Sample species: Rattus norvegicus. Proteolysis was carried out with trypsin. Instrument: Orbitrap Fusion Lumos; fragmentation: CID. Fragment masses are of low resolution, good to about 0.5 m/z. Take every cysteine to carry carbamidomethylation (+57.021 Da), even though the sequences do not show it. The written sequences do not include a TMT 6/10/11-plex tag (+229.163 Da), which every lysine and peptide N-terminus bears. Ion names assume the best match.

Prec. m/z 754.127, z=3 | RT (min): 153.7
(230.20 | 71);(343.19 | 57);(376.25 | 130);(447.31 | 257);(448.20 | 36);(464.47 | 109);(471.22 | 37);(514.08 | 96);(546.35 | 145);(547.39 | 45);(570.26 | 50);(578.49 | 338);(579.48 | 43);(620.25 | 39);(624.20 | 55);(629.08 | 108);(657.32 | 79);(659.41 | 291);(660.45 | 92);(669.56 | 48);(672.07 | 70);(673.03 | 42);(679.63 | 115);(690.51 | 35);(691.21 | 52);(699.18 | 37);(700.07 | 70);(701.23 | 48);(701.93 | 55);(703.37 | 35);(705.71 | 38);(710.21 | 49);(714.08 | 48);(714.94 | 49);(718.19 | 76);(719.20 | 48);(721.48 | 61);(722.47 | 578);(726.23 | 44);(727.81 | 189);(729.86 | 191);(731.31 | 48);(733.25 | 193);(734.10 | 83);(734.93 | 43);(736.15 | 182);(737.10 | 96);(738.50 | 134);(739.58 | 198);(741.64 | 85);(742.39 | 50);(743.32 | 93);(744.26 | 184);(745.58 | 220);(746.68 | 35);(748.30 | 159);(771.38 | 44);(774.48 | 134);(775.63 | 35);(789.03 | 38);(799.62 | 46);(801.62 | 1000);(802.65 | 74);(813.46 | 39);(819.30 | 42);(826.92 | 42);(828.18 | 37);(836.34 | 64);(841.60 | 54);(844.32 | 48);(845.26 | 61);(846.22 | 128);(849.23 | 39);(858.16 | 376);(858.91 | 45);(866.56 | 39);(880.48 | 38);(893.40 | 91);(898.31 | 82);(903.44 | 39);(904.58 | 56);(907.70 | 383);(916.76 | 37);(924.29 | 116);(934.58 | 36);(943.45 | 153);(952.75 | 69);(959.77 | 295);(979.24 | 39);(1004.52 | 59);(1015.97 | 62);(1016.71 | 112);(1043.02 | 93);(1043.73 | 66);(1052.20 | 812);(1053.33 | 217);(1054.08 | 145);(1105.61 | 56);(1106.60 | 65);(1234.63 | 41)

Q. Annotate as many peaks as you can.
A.
* 376.25 = y1 +K
* 447.31 = y2 +A
* 546.35 = y3 +V
* 659.41 = y4 +L
* 774.48 = y5 +D
* 903.44 = y6 +E
* 1004.52 = y7 +T
* 1105.61 = y8 +T
* 1234.63 = y9 +E
* 846.22 = y11^2 +KV
* 924.29 = y13^2 +GV
* 959.77 = y14^2 +A
* 343.19 = b1 +L
* 471.22 = b3 +AG
* 570.26 = b4 +V
* 464.47 = b5^2 +K
* 514.08 = b6^2 +V
* 578.49 = b7^2 +E
* 629.08 = b8^2 +T
* 679.63 = b9^2 +T
* 744.26 = b10^2 +E
* 801.62 = b11^2 +D
* 858.16 = b12^2 +L
* 907.70 = b13^2 +V
* 943.45 = b14^2 +A
* 748.30 = precursor-18^3
* 448.20 = y2+i
* 547.39 = y3+i
* 660.45 = y4+i
* 775.63 = y5+i

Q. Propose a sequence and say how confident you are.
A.
  LAGVKVETTEDLVAK - very strong, 99%

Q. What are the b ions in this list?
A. b1, b3, b4, b5, b6, b7, b8, b9, b10, b11, b12, b13 and b14.